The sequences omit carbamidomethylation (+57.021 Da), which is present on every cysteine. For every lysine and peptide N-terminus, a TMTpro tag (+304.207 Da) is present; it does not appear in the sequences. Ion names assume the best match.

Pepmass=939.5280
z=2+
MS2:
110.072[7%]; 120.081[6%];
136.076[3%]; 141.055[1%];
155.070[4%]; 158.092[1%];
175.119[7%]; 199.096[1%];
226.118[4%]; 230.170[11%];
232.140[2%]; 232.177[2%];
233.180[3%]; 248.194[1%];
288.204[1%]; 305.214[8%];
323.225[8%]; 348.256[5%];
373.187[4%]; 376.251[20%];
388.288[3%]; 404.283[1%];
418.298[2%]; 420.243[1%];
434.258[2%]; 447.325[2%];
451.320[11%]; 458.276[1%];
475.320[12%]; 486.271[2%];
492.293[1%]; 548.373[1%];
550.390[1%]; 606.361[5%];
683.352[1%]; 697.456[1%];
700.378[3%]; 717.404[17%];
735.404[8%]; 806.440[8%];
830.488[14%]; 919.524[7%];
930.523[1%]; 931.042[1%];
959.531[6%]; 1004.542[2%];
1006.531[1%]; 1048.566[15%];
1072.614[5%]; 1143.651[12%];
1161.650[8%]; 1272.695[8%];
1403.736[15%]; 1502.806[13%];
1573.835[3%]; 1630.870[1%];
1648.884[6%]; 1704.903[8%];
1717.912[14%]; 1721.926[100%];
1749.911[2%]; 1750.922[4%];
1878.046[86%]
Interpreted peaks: y1 at 175.119 | y2 at 232.140 | y4 at 492.293 | y6 at 717.404 | y7 at 830.488 | y8 at 959.531 | y9 at 1072.614 | y10 at 1143.651 | y11 at 1272.695 | y12 at 1403.736 | y13 at 1502.806 | b1 at 376.251 | b2 at 475.320 | b3 at 606.361 | b4 at 735.404 | b5 at 806.440 | b6 at 919.524 | b7 at 1048.566 | b8 at 1161.650 | y1-NH3 at 158.092 | y6-NH3 at 700.378 | a1 at 348.256 | a2 at 447.325 | parent-H2O++ at 930.523 | parent at 1878.046 | PQF internal at 373.187 | IPQF internal at 486.271 | immonium F at 120.081 | intact tag at 305.214
Proposed sequence: AVMEAIEIPQFIGR (99%)
Modifications: only the fixed ones | Chemical formula: C79[13C]7H141N19[15N]2O23S | Mass error: +0.5 ppm | Explained intensity: 58% | Backbone bonds with an ion: 11 of 13 | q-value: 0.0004 | Source protein: Pikachurin (EGFLAM, A0A9F5MTH1) | Position in protein: 854-867 | Species: Python bivittatus | Neutral mass: 1877.041 Da

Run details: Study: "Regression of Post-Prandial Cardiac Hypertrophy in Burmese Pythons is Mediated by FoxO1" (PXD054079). This one is from Python bivittatus. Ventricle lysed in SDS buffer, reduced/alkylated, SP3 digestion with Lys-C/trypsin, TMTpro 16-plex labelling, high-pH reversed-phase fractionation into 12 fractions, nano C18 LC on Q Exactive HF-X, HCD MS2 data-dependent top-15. Experimental condition: material: heart ventricle tissue; mixed: pooled feeding timepoints (TMT multiplex). Proteolytic enzyme: trypsin. Tandem mass spectra were obtained on Q Exactive HF-X. Fragments with a clear isotope pattern were recalculated as singly charged ions.